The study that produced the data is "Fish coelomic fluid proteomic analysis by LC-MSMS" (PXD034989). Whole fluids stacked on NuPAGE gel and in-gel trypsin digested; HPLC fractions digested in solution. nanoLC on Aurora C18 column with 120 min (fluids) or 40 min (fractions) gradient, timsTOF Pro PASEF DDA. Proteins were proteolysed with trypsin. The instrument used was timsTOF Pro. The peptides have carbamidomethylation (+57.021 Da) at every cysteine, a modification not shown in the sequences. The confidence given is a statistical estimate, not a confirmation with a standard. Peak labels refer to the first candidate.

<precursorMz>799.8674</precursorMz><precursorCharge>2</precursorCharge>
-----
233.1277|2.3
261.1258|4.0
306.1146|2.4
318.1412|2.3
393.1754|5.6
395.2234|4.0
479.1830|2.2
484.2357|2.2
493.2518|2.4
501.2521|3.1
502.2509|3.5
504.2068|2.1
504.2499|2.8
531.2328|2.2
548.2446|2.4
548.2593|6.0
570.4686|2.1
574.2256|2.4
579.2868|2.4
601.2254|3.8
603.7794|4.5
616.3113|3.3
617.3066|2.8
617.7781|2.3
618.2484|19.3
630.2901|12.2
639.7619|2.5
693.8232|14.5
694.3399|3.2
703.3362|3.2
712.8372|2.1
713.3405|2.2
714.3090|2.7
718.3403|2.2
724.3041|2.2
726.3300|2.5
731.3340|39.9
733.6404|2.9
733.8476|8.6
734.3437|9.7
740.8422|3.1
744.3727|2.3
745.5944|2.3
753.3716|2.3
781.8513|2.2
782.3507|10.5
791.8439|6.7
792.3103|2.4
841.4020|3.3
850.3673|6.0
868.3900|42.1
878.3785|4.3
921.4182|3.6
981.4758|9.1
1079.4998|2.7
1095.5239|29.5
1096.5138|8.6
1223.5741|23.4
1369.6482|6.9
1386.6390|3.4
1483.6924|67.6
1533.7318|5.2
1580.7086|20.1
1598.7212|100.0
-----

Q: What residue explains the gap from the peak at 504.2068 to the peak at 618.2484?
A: The gap amounts to 114.0416; the matching residue is asparagine (N) at residue mass 114.0429.

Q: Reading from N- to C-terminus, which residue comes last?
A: Arginine, symbol R.

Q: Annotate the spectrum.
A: {"493.2518": "int QNIH", "504.2068": "b4", "548.2593": "y8(2+)", "601.2254": "b5-17", "603.7794": "y9-17(2+)", "616.3113": "int PYQNI", "618.2484": "b5", "630.2901": "y4", "693.8232": "y10(2+)", "703.3362": "a6", "714.3090": "b6-17", "731.3340": "b6", "868.3900": "b7", "981.4758": "y7", "1095.5239": "y8", "1223.5741": "y9", "1386.6390": "y10", "1483.6924": "y11", "1598.7212": "p"}

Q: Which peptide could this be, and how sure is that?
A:
* DPYQNIHTEYYR, 99%

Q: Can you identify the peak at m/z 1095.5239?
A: For m/z 1095.5239, the assignment is y8: the last 8 residues (NIHTEYYR), charge 1+.